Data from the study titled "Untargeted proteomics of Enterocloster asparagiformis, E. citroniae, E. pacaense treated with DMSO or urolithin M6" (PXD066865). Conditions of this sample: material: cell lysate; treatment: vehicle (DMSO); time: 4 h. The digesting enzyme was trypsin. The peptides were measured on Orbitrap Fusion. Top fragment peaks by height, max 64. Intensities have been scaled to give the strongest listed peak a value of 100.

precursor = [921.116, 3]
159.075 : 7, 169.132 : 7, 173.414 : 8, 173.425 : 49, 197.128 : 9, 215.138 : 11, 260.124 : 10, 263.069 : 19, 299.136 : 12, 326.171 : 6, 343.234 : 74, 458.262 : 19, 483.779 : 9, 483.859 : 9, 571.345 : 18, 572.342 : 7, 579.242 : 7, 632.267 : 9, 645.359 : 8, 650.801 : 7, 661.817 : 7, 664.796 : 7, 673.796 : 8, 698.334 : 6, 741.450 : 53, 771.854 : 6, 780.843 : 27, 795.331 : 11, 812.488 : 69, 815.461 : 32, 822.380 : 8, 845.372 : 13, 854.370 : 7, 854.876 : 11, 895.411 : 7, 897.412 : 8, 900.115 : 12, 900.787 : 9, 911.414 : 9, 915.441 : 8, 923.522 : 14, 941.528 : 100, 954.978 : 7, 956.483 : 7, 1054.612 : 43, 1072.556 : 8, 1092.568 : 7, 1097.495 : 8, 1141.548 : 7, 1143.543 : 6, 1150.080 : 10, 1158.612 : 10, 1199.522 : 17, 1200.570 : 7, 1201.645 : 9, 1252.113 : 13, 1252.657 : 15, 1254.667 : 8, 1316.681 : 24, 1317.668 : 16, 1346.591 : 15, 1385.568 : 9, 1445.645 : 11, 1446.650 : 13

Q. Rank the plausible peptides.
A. TGTGFDAYKEEFVDM[+15.9949]IEAGILDPVK 0.99

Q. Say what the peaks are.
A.
- y9, 941.53
- y3, 343.23
- y8, 812.49
- y7, 741.45
- y10, 1054.61
- b14^2, 780.84
- y12, 1316.68
- internal DM[+15.9949], 263.07
- y4, 458.26
- y5, 571.35
- b11, 1199.52
- b12, 1346.59
- y9-H2O, 923.52
- b13 M+1, 1446.65
- b4-H2O, 299.14
- b8-H2O, 795.33
- b13, 1445.65
- b15^2 M+1, 854.88
- b3, 260.12
- b7-H2O, 632.27
- y11, 1201.65
- internal PV, 197.13
- b12^2, 673.80
- prec-NH3^3, 915.44
- b15^2, 854.37
- internal PV-CO, 169.13
- b2, 159.08
- b12-H2O^2, 664.80
- b6, 579.24
- internal LDP, 326.17
- b21-H2O^2, 1143.54

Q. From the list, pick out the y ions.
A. y3, y4, y5, y7, y8, y9, y10, y11 and y12.